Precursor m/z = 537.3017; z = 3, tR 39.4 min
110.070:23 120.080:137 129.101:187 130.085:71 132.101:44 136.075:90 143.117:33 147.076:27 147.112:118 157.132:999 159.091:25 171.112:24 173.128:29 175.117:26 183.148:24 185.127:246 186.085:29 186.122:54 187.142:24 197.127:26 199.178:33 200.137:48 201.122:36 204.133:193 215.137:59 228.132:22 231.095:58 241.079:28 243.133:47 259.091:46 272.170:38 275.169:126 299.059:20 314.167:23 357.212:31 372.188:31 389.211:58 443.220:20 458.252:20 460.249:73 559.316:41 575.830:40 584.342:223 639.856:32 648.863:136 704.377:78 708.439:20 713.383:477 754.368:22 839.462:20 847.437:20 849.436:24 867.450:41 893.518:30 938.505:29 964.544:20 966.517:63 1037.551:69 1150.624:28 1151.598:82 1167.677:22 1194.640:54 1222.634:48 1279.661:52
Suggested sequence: AIEEPLREIVANAGK
Assignment confidence: 0.99
Close rivals: nothing close
PTMs: none | Chemical formula: C70H120N20O23 | Calculated monoisotopic mass: 1608.8835 Da | Precursor error: -0.2 ppm | Matched intensity: 72% | Bond coverage: 9 of 14 | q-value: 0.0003 | Order taken from the database: A1-I2, P5-I9
Fragment ions:
| m/z | ion |
|---|---|
| 129.10 | y1-H2O |
| 130.09 | y1-NH3 |
| 143.12 | internal VA-CO |
| 147.11 | y1 |
| 157.13 | a2 |
| 171.11 | internal VA |
| 185.13 | b2 |
| 186.09 | internal AN |
| 186.12 | y2-H2O |
| 204.13 | y2 |
| 215.14 | internal IE-CO |
| 231.10 | internal EE-CO |
| 241.08 | internal EE-H2O |
| 243.13 | internal IE |
| 259.09 | internal EE |
| 275.17 | y3 |
| 314.17 | b3 |
| 372.19 | y4-NH3 |
| 389.21 | y4 |
| 443.22 | y5-NH3 |
| 460.25 | y5 |
| 559.32 | y6 |
| 584.34 | y11^2+ |
| 639.86 | y12-H2O^2+ |
| 648.86 | y12^2+ |
| 704.38 | y13-H2O^2+ |
| 708.44 | internal PLREIV |
| 713.38 | y13^2+ |
| 1167.68 | y11 |

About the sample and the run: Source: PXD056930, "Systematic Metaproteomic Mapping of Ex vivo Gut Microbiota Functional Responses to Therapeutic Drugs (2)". Enzyme used for proteolysis: trypsin. The measurements used Orbitrap Exploris 480 as the mass spectrometer and HCD for fragmentation.